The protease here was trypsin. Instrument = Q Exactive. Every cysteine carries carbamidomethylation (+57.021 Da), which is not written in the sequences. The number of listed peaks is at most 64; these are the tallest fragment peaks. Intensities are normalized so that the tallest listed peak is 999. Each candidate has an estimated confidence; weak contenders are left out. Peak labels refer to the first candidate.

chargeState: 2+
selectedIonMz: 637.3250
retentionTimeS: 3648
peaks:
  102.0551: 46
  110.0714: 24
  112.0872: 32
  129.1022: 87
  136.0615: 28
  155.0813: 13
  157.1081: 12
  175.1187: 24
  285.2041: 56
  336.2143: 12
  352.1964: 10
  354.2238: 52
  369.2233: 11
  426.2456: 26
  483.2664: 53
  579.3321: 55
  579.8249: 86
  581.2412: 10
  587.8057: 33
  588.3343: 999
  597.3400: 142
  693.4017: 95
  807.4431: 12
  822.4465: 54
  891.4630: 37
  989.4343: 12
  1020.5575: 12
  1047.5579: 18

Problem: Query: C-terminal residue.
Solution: R, arginine.

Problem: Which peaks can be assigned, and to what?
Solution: y1 (175.1187); y3 (369.2233); y4 (426.2456); y7 (693.4017); y8 (822.4465); y9 (989.4343); b2 (285.2041); b4 (581.2412); y1-H2O (157.1081); y3-NH3 (352.1964); y9-H3PO4 (891.4630); b3-H3PO4 (354.2238); b4-H3PO4 (483.2664); b8-H3PO4 (807.4431); parent-H3PO4 2+ (588.3343); internal-GP (155.0813); imm(E) (102.0551); imm(R-NH3) (112.0872)

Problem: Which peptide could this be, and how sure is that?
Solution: RKS(ph)EPAVGPPR (near certain, 99%)